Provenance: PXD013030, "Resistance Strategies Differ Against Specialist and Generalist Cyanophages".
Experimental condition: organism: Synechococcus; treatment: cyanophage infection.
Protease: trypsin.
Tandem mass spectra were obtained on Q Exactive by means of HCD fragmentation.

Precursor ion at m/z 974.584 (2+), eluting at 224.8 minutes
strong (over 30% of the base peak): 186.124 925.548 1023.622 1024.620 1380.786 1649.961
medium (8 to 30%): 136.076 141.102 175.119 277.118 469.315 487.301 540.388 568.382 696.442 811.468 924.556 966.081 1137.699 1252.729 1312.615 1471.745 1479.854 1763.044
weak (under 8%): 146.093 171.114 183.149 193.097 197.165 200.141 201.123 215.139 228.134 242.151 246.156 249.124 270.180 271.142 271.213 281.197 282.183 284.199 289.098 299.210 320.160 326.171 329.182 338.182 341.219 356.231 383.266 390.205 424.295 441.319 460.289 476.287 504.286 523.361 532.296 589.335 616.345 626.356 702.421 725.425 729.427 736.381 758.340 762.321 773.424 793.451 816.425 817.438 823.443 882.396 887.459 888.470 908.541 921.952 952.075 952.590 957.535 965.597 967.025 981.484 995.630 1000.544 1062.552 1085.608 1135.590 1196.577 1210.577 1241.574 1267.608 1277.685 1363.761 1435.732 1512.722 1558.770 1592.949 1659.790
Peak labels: internal IG (171.114); y1 (175.119); b1 (186.124); internal VQ-28 (200.141); internal VQ (228.134); internal QI (242.151); y2 (246.156); internal GLV (270.180); a2 (271.213); b2-18 (281.197); b2-17 (282.183); internal IGL (284.199); b2 (299.210); internal LVQ (341.219); b3 (356.231); internal IGLV (383.266); a4 (441.319); b4 (469.315); y4 (487.301); a5 (540.388); b5 (568.382); y5 (616.345); b6 (696.442); y6 (729.427); b7-18 (793.451); b7 (811.468); b8 (924.556); y8 (925.548); parent-17^2 (966.081); a9 (995.630); b9 (1023.622); y9 (1024.620); y10 (1137.699); y11 (1252.729); y12-17 (1363.761); y12 (1380.786); y13 (1479.854); y14 (1592.949); y15 (1649.961); y16 (1763.044)
Call: (cam)-KIGLVQDLVPVLEQIAR
Confidence: moderate
Could also be: K(cam)IGLVQDLVPVLEQIAR [very low]
These differ only in where the modification sits.
Measured neutral mass: 1947.153 Da